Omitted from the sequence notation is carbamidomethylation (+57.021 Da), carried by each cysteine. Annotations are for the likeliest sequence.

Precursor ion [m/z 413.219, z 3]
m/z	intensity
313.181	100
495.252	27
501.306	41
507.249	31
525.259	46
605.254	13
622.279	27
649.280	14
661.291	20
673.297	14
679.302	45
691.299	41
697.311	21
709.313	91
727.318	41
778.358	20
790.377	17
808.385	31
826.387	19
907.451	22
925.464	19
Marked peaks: 313.18 = b3; 501.31 = y5; 622.28 = y6-18; 709.31 = y7-18; 727.32 = y7; 808.39 = y8-18; 826.39 = y8; 907.45 = y9-18; 925.46 = y9
Assignment: LAQVVSDPSLGK plus an aluminium ion in place of three protons (+23.958 Da), site not determined
P(correct): 0.40

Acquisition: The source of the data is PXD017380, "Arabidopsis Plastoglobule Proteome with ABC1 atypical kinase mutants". Sample species: Arabidopsis thaliana. Sample details: strain: Col-0; time: 2.5 weeks growth; medium: soil, 16 hour photoperiod. Digestion enzyme: trypsin. The instrument used was Q Exactive.